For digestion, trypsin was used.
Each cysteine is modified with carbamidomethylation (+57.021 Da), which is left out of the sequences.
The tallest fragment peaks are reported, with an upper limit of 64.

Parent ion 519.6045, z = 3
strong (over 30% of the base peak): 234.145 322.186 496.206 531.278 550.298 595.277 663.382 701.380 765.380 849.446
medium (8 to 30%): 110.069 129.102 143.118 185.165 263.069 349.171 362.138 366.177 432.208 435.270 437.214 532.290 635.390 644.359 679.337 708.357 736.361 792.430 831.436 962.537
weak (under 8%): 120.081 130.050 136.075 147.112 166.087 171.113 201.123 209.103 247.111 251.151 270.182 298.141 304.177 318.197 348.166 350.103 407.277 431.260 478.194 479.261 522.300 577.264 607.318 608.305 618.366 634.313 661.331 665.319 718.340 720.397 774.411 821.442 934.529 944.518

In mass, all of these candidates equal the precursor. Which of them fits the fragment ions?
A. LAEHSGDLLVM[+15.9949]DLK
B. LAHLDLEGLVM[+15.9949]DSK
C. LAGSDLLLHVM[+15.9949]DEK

B, namely LAHLDLEGLVM[+15.9949]DSK.

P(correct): 99%
Peak annotations:
ion	m/z
y5	595.277
b5	550.298
y4	496.206
y7	765.380
b8	849.446
b6	663.382
y5-CH4SO	531.278
y2	234.145
y7-CH4SO	701.380
b3	322.186
GL-CO internal	143.118
y3	349.171
y4-CH4SO	432.208
immonium H	110.069
HLD internal	366.177
b5-H2O	532.290
b4	435.270
a6	635.390
AHLD internal	437.214
b9	962.537
VM[+15.9949]D internal	362.138
y6	708.357
y1-H2O	129.102
M[+15.9949]D internal	263.069
b7	792.430
b8-H2O	831.436
y6-CH4SO	644.359
y5^2+	298.141
GL internal	171.113
HL internal	251.151
y1	147.112
AH internal	209.103
y3-H2O^2+	166.087
a9	934.529
a4	407.277
b9-H2O	944.518
M[+15.9949]DS internal	350.103
y5-H2O	577.264
GLV internal	270.182
VM[+15.9949] internal	247.111
HLDL internal	479.261
b10-H2O^2+	522.300
y4-H2O	478.194
b7-H2O	774.411
b3-H2O	304.177